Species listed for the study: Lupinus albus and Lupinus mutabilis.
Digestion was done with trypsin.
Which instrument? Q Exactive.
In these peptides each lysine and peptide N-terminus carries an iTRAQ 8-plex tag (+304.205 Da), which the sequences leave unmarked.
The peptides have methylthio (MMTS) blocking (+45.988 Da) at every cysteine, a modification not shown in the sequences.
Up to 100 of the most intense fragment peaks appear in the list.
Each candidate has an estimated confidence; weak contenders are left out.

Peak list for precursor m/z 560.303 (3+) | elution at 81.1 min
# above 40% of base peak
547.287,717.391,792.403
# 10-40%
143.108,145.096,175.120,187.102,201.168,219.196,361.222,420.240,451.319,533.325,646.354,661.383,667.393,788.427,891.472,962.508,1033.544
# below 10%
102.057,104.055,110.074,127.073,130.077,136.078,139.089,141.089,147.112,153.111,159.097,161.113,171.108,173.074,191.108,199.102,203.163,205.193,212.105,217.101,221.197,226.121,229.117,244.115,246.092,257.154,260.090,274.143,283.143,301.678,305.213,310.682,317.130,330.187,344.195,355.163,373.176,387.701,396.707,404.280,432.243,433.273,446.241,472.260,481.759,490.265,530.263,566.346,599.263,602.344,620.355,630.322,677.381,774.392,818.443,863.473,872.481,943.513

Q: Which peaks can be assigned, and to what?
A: 175.120 [y1 +R]; 361.222 [y3 +SV]; 490.265 [y4 +E]; 547.287 [y5 +G]; 274.143 [y5^2]; 646.354 [y6 +V]; 717.391 [y7 +A]; 788.427 [y8 +A]; 630.322 [y13^2]; 420.240 [b1 +D]; 792.403 [b5]; 891.472 [b6 +V]; 962.508 [b7 +A]; 1033.544 [b8 +A]; 344.195 [y3-17]; 472.260 [y4-18]; 530.263 [y5-17]; 774.392 [b5-18]; 863.473 [a6]; 229.117 [int(EV)]; 305.213 [intact tag]

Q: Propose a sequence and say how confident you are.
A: DVSGEVAAVGESVR
Match probability: 99%

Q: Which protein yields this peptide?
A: Putative NAD(P)-binding domain, polyketide synthase, enoylreductase domain-containing protein (Lalb_Chr25g0286171, A0A6A4N8L8, Lupinus albus), residues 92 to 105 (other genes whose proteins hold it: 1).